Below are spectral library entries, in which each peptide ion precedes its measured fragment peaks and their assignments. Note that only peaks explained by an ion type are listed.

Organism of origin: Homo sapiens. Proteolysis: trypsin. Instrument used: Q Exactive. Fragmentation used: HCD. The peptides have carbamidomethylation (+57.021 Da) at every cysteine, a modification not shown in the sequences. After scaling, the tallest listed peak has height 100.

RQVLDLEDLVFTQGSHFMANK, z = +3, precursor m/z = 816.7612
261.1581	14 y2
446.2061	16 y8++
485.2553	16 b8++
610.2984	10 y5
612.3408	23 b5
811.0825	14 p-NH3+++
834.3977	14 y7
891.4237	36 y8
969.5048	100 b8
1019.4862	20 y9
1082.5796	54 b9
1120.5135	30 y10
1181.6453	48 b10
1267.6136	50 y11
Estimated confidence: near certain, 99%

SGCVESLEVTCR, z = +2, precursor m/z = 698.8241
102.0560	6 imm E
133.0445	62 imm C(cam)
145.0625	7 b2
175.1212	17 y1
201.1256	6 SL internal
218.0613	5 GC internal
232.1138	18 CV-CO internal
260.1087	10 CV internal
277.0988	9 a3
305.0951	69 b3
335.1523	7 y2
376.1686	7 a4
404.1640	8 b4
419.1751	5 y3-NH3
436.2023	25 y3
533.2043	6 b5
535.2728	25 y4
664.3149	41 y5
777.4004	30 y6
864.4359	77 y7
975.4725	11 y8-H2O
993.4803	100 y8
1092.5526	37 y9
Estimated confidence: near certain, 99%

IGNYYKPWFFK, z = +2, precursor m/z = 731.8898
120.0824	54 imm F
129.1036	53 y1-H2O
130.0874	27 y1-NH3
136.0777	33 imm Y
147.1145	48 y1
171.1147	23 b2
172.0737	11 GN internal
276.1744	6 y2-H2O
284.1418	16 PW internal
285.1589	46 b3
292.1704	10 YK internal
294.1851	44 y2
335.1379	17 GNY internal
420.2300	26 a4
431.2124	27 PWF internal
448.2199	9 b4
498.2061	6 GNYY internal
559.3065	14 KPWF internal
578.2865	9 PWFF internal
589.8062	9 y8++
594.2702	7 b5-NH3
611.2863	11 b5
627.3350	10 y4
646.8344	12 y9++
675.3421	36 y10++
723.3656	9 p-NH3++
724.3900	100 y5
852.4908	33 y6
1015.5586	43 y7
1022.5110	8 b8
1169.6047	15 b9
1178.6091	17 y8
1349.6619	12 y10
Estimated confidence: near certain, 99%

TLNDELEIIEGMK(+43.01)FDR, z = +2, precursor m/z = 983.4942
175.1214	44 y1
187.1455	58 a2
215.1427	36 b2
437.2169	28 y3
555.2432	24 b5-H2O
608.3133	17 y4
686.3425	16 b6
739.3630	14 y5
753.3735	37 y12-NH3++
779.3539	24 y6-NH3
796.3873	84 y6
815.3867	31 b7
925.4393	73 y7
1021.4924	41 y8-NH3
1038.5166	100 y8
1134.5598	26 y9-NH3
1151.5978	63 y9
1263.6270	35 y10-NH3
1280.6433	61 y10
1376.6908	22 y11-NH3
1393.7291	30 y11
Estimated confidence: very likely, 90%